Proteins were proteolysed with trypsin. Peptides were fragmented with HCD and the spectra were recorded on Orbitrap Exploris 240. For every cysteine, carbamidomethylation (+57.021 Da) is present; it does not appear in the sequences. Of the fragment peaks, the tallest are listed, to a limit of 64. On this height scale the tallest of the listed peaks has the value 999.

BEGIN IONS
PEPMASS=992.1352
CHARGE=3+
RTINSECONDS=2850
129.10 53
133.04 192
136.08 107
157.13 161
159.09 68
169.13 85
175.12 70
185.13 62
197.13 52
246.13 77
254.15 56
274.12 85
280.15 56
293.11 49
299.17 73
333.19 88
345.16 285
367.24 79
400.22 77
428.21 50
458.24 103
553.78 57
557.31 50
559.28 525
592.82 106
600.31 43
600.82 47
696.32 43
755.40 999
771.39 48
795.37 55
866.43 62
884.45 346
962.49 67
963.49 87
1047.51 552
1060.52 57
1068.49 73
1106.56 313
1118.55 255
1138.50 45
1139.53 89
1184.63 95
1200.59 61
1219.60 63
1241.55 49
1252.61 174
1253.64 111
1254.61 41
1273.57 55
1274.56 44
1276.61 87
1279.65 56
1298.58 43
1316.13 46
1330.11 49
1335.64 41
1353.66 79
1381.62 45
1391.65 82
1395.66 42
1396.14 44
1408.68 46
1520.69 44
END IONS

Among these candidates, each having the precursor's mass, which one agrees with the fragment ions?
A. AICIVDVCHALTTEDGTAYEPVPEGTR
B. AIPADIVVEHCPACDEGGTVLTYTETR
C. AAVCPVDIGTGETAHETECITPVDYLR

A
Matched b and y ion counts: 22 for A, 3 for B and 2 for C.

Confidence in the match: almost certain
Assigned peaks: 133.04 -> immonium C(cam), 136.08 -> immonium Y, 157.13 -> a2, 169.13 -> internal PV-CO, 175.12 -> y1, 185.13 -> b2, 197.13 -> internal PV, 280.15 -> y5^2+, 293.11 -> internal YE, 333.19 -> y3, 345.16 -> b3, 458.24 -> b4, 557.31 -> b5, 559.28 -> y5, 696.32 -> y13^2+, 755.40 -> y7, 866.43 -> y8-H2O, 884.45 -> y8, 1047.51 -> y9, 1068.49 -> b9, 1118.55 -> y10, 1139.53 -> b10, 1219.60 -> y11, 1252.61 -> b11, 1276.61 -> y12, 1335.64 -> b12-H2O, 1353.66 -> b12, 1391.65 -> y13, 1395.66 -> y25^2+, 1520.69 -> y14